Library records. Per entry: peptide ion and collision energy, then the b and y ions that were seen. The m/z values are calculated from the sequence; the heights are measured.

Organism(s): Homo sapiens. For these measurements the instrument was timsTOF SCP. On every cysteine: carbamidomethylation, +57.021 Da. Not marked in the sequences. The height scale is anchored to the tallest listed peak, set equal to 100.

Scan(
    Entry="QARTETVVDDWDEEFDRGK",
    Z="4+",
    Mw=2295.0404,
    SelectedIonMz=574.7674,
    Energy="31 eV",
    moz=np.array([311.669, 344.175, 356.204, 360.235, 443.243, 457.252, 475.262, 498.225, 586.294, 591.265, 622.331, 648.778, 651.310, 687.342, 706.292, 751.373, 755.826, 786.410, 805.360, 880.416, 995.443, 1000.506, 1181.522, 1411.576]),
    intensity=np.array([29.6, 53.1, 21.7, 48.2, 61.5, 56.6, 58.0, 39.8, 45.1, 60.6, 85.4, 58.4, 27.9, 54.0, 60.2, 46.0, 100.0, 54.9, 36.7, 20.3, 38.5, 23.4, 25.2, 11.5]),
    label=["y5^2", "b6^2", "b3", "y3", "b8^2", "b4", "y4", "y8^2", "b5", "y9^2", "y5", "y10^2", "b11^2", "b6", "y11^2", "y6", "y12^2", "b7", "y13^2", "y7", "y8", "b9", "y9", "y11"]
)

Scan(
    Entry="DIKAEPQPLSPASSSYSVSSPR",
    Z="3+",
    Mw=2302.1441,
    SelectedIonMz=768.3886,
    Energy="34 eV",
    moz=np.array([440.232, 446.236, 540.290, 545.304, 557.293, 612.796, 632.336, 761.381, 782.404, 882.432, 929.465, 1079.573, 1127.533]),
    intensity=np.array([45.1, 32.3, 38.7, 28.1, 18.7, 63.8, 30.6, 100.0, 31.1, 42.1, 43.8, 22.1, 36.6]),
    label=["b8^2", "y4", "b10^2", "y5", "b5", "y12^2", "y6", "y15^2", "b7", "y8", "b18^2", "b10", "y11"]
)

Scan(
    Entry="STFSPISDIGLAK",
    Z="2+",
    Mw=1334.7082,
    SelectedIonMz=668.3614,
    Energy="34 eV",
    moz=np.array([336.155, 423.187, 501.340, 520.240, 616.366, 633.324, 703.398, 720.356, 816.483, 835.383, 913.535, 1000.567, 1147.636]),
    intensity=np.array([57.8, 62.5, 47.9, 48.8, 10.0, 39.3, 63.0, 40.3, 30.8, 33.6, 100.0, 17.5, 48.8]),
    label=["b3", "b4", "y5", "b5", "y6", "b6", "y7", "b7", "y8", "b8", "y9", "y10", "y11"]
)

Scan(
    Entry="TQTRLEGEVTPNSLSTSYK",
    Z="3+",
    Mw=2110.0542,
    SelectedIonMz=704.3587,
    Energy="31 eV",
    moz=np.array([458.230, 498.753, 507.764, 549.277, 558.288, 698.372, 729.389, 785.404, 996.500, 1014.521, 1115.569, 1196.616]),
    intensity=np.array([89.8, 57.7, 45.3, 100.0, 63.5, 71.5, 56.2, 62.1, 28.5, 29.9, 45.3, 82.5]),
    label=["b8^2", "y9^2", "b9^2", "y10^2", "b10^2", "y6", "b6", "y7", "y9", "b9", "b10", "y11"]
)

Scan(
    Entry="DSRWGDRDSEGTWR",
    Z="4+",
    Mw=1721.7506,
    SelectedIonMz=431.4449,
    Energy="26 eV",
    moz=np.array([359.167, 361.198, 437.202, 462.246, 494.715, 503.739, 519.267, 545.247, 561.252, 602.268, 631.263, 648.310, 717.295, 735.342]),
    intensity=np.array([63.1, 45.1, 81.9, 73.7, 69.9, 51.1, 45.9, 68.4, 100.0, 44.4, 91.0, 54.9, 61.7, 41.4]),
    label=["b3", "y2", "b7^2", "y3", "b8^2", "y8^2", "y4", "b4", "y9^2", "b5", "b11^2", "y5", "b6", "y6"]
)

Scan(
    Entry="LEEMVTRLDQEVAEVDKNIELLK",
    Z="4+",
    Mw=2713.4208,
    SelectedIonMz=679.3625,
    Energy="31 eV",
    moz=np.array([372.177, 502.324, 503.217, 536.324, 600.845, 615.408, 750.419, 1050.518]),
    intensity=np.array([95.8, 72.0, 43.2, 100.0, 58.5, 56.8, 51.7, 7.6]),
    label=["b3", "y4", "b4", "y9^2", "y10^2", "y5", "y13^2", "b18^2"]
)